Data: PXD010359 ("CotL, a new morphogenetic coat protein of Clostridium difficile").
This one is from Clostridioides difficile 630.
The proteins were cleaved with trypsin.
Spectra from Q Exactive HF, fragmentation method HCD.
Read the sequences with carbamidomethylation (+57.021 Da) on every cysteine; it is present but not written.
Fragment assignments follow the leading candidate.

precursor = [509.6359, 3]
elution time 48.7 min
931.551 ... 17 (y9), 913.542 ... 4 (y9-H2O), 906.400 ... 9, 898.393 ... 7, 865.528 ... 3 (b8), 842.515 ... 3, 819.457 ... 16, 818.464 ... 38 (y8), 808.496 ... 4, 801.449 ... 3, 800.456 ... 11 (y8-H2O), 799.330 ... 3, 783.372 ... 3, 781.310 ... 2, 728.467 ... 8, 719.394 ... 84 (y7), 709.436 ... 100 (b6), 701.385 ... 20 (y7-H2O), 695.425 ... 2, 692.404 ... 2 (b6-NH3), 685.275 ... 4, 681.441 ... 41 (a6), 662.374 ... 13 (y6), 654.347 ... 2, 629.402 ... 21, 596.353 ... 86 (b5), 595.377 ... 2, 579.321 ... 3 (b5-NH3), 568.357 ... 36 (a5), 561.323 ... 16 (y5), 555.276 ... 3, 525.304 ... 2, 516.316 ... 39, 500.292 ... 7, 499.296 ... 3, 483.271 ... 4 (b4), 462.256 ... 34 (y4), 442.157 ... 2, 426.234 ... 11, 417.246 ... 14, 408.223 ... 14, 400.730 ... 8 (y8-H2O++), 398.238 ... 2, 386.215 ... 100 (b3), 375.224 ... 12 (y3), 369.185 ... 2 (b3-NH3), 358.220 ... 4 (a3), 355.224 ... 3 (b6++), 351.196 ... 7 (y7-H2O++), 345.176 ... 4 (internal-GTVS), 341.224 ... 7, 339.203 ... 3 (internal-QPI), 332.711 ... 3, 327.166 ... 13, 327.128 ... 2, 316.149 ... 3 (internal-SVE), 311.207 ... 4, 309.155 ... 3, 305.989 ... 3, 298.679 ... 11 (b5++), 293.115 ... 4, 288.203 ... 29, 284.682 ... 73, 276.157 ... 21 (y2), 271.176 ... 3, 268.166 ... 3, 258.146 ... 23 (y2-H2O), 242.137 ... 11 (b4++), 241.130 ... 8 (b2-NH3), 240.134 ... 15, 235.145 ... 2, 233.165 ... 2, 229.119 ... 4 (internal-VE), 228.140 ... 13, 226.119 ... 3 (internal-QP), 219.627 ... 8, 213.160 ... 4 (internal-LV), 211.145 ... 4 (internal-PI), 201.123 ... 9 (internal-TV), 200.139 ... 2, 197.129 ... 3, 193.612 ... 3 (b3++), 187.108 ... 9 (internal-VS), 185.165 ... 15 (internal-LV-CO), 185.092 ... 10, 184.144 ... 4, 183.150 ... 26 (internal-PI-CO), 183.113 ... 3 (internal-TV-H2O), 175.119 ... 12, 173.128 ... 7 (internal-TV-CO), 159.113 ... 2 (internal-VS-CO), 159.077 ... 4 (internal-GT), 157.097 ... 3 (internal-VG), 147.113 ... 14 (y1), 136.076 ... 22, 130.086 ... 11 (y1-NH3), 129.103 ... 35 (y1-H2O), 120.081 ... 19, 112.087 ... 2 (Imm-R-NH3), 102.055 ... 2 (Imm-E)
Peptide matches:
1. TRQPILVGTVSVEK (very strong, 99%)
Modifications: none; Chemical formula: C67H119N19O21; Calculated mass: 1525.8828 Da; Error: +2.0 ppm; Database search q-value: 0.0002; Order not shown by the fragments: T1-Q3